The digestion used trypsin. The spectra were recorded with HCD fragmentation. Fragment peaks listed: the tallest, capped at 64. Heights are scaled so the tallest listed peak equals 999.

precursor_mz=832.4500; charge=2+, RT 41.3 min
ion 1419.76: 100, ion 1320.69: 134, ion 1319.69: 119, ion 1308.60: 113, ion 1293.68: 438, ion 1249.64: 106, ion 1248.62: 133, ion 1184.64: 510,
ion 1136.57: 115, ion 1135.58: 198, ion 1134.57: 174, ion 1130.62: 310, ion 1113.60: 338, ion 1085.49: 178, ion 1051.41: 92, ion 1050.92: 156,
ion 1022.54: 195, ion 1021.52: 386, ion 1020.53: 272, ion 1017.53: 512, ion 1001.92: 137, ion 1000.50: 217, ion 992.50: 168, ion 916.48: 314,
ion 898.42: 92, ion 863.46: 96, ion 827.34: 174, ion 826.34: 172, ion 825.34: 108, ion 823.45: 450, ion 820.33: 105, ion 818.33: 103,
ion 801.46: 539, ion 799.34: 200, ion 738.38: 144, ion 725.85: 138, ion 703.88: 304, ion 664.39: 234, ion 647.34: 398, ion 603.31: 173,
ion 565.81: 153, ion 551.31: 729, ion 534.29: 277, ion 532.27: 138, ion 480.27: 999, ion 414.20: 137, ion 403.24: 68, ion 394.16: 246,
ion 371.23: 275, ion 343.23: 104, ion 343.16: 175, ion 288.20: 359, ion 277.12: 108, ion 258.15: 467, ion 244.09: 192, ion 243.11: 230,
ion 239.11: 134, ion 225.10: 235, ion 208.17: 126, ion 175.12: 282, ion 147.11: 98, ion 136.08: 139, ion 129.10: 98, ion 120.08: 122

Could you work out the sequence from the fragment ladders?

A precursor at m/z 832.4500 with charge 2+ means a neutral mass of 1662.885 Da.

y ladder, starting at 19.018 for water plus a proton, read from the C-terminus:
y1 175.12: +156.10 = R
y? 480.27: +305.15 = a gap, not read here
y? 551.31: +71.04 = A
y? 664.39: +113.08 = L/I
y? 801.46: +137.07 = H
y? 916.48: +115.02 = possibly D
y? 1017.53: +101.05 = T
y? 1130.62: +113.09 = L/I
y? 1293.68: +163.06 = Y
Subtract the last y ion from the whole peptide (MH+): 370.21 = a gap, not read here

In the b series, reading runs from the N-terminus and begins at a proton (1.007):
b? 258.15: +257.14 = maybe E + K, or R + T; order not shown
b? 371.23: +113.08 = L/I
b? 534.29: +163.06 = Y
b? 863.46: +329.17 = a gap, not read here
b? 1000.50: +137.04 = H
b? 1113.60: +113.10 = L/I
b? 1184.64: +71.04 = A

Together the steps give [gap 257.14]LYLT[gap 115.02]HLA[gap 305.15]R, with each open stretch written as its mass. L is written for L/I.

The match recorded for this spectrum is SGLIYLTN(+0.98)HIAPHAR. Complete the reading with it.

257.14 = SGL (calculated 257.138)
115.02 = N(+0.98) (calculated 115.027)
305.15 = PHA (calculated 305.149)
Calculated mass 1662.884 Da; observed 1662.885 Da.

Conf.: 99%
Peak annotations: 480.27 y4, 551.31 y5, 801.46 y7, 1017.53 y9, 1184.64 b11, 258.15 b3, 823.45 precursor-H2O^2+, 1293.68 y11, 647.34 y11^2+, 1113.60 b10, 916.48 y8, 1130.62 y10, 703.88 y12^2+, 175.12 y1, 534.29 b5, 371.23 b4, 664.39 y6, 1000.50 b9, 565.81 y10^2+, 136.08 immonium Y, 343.23 a4, 863.46 b8